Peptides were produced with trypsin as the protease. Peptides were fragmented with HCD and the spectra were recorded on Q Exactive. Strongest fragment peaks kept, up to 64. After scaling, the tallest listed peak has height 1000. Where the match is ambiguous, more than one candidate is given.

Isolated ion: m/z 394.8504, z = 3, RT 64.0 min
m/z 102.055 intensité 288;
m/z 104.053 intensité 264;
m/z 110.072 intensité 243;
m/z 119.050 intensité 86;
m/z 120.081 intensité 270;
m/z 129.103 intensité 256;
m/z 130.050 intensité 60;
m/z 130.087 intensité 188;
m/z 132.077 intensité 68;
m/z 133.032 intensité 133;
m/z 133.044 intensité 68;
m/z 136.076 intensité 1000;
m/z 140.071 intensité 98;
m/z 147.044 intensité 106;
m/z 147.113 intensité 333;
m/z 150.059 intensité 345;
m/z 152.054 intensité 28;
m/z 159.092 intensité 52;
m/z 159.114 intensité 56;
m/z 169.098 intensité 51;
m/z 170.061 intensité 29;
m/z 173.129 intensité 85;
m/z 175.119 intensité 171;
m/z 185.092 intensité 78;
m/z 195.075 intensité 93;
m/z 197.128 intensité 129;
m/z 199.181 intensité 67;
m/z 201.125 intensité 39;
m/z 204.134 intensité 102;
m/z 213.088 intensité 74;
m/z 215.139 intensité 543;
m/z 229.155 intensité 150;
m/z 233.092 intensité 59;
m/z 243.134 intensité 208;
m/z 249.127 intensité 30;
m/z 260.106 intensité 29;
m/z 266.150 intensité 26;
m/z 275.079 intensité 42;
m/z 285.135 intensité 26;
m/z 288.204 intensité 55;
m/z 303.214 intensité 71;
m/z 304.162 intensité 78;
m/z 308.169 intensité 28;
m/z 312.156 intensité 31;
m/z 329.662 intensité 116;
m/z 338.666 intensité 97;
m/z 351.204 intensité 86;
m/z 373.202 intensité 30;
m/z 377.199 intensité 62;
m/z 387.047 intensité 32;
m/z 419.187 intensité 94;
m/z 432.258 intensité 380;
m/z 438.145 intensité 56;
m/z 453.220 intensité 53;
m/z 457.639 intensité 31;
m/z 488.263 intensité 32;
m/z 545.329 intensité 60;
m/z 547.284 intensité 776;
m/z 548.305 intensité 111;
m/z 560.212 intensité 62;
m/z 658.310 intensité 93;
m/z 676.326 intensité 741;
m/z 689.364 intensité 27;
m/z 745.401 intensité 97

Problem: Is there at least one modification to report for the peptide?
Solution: Yes. What should be reported: carbamidomethylation on C3.

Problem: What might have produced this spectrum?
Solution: YNC(+57.02)SGLHFGK, secure

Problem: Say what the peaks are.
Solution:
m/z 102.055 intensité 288 [?];
m/z 104.053 intensité 264 [?];
m/z 110.072 intensité 243 [imm. H];
m/z 119.050 intensité 86 [?];
m/z 120.081 intensité 270 [imm. F];
m/z 129.103 intensité 256 [y1-H2O];
m/z 130.050 intensité 60 [?];
m/z 130.087 intensité 188 [y1-NH3];
m/z 132.077 intensité 68 [?];
m/z 133.032 intensité 133 [?];
m/z 133.044 intensité 68 [imm. C(cam)];
m/z 136.076 intensité 1000 [imm. Y];
m/z 140.071 intensité 98 [?];
m/z 147.044 intensité 106 [?];
m/z 147.113 intensité 333 [y1];
m/z 150.059 intensité 345 [?];
m/z 152.054 intensité 28 [?];
m/z 159.092 intensité 52 [?];
m/z 159.114 intensité 56 [?];
m/z 169.098 intensité 51 [?];
m/z 170.061 intensité 29 [?];
m/z 173.129 intensité 85 [?];
m/z 175.119 intensité 171 [?];
m/z 185.092 intensité 78 [?];
m/z 195.075 intensité 93 [?];
m/z 197.128 intensité 129 [?];
m/z 199.181 intensité 67 [?];
m/z 201.125 intensité 39 [?];
m/z 204.134 intensité 102 [y2];
m/z 213.088 intensité 74 [?];
m/z 215.139 intensité 543 [?];
m/z 229.155 intensité 150 [?];
m/z 233.092 intensité 59 [?];
m/z 243.134 intensité 208 [?];
m/z 249.127 intensité 30 [?];
m/z 260.106 intensité 29 [b2-H2O];
m/z 266.150 intensité 26 [?];
m/z 275.079 intensité 42 [?];
m/z 285.135 intensité 26 [?];
m/z 288.204 intensité 55 [?];
m/z 303.214 intensité 71 [?];
m/z 304.162 intensité 78 [?];
m/z 308.169 intensité 28 [?];
m/z 312.156 intensité 31 [?];
m/z 329.662 intensité 116 [?];
m/z 338.666 intensité 97 [?];
m/z 351.204 intensité 86 [y3];
m/z 373.202 intensité 30 [y7^2];
m/z 377.199 intensité 62 [?];
m/z 387.047 intensité 32 [?];
m/z 419.187 intensité 94 [?];
m/z 432.258 intensité 380 [?];
m/z 438.145 intensité 56 [b3];
m/z 453.220 intensité 53 [y8^2];
m/z 457.639 intensité 31 [?];
m/z 488.263 intensité 32 [y4];
m/z 545.329 intensité 60 [?];
m/z 547.284 intensité 776 [?];
m/z 548.305 intensité 111 [?];
m/z 560.212 intensité 62 [?];
m/z 658.310 intensité 93 [?];
m/z 676.326 intensité 741 [?];
m/z 689.364 intensité 27 [?];
m/z 745.401 intensité 97 [y7]